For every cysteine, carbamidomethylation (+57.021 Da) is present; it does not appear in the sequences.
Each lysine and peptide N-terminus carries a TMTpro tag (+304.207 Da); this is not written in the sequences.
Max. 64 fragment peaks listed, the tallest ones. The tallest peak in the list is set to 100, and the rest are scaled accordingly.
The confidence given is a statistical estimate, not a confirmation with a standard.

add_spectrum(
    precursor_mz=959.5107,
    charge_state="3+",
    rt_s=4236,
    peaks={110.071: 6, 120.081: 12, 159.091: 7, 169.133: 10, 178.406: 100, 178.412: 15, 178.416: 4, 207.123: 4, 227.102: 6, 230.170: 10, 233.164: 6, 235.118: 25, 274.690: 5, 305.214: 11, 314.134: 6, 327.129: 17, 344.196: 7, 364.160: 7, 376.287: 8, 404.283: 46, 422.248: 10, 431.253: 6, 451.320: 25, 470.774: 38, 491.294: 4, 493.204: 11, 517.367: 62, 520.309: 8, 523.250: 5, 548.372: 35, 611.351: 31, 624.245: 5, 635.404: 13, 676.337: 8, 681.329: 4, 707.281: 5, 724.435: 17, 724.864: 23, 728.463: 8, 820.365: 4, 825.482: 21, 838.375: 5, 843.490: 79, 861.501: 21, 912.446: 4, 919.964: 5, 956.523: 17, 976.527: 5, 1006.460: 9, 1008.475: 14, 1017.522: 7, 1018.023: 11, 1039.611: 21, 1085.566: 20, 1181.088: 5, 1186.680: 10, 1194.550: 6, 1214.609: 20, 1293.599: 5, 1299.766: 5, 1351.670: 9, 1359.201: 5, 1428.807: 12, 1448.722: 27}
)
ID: VLPNDPVFLEPHEEMTLCK
Estimated confidence: secure, 99%
Share of listed intensity explained: 62% | Bond coverage: 16 of 18 | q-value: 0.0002 | Protein match: Cyclin-H (CCNH, P51946) | Precursor neutral mass: 2875.510 Da
Peak labels: {"843.490": "b5+", "517.367": "b2+", "404.283": "b1+", "611.351": "y2+", "1448.722": "y9+", "451.320": "y1+", "235.118": "internal PH", "724.864": "y9++", "825.482": "y4+", "1039.611": "b7+", "1214.609": "y7+", "1085.566": "y6+", "956.523": "y5+", "327.129": "internal PND", "724.435": "y3+", "1428.807": "b10+", "120.081": "F immonium", "1018.023": "y14++ iso1", "305.214": "cleaved tag", "493.204": "internal EPHE", "1186.680": "b8+", "1351.670": "y8+", "376.287": "a1+", "728.463": "b4+", "676.337": "y8++", "364.160": "internal EPH", "1017.522": "y14++", "344.196": "internal PVF", "110.071": "H immonium", "227.102": "internal EP", "1299.766": "b9+", "523.250": "internal PNDPV", "624.245": "internal PHEEM", "207.123": "internal PH-CO"}

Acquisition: Sample origin: Homo sapiens. The sample was digested using trypsin. The peptide ions were fragmented by HCD; the mass spectrometer was Orbitrap Fusion Lumos.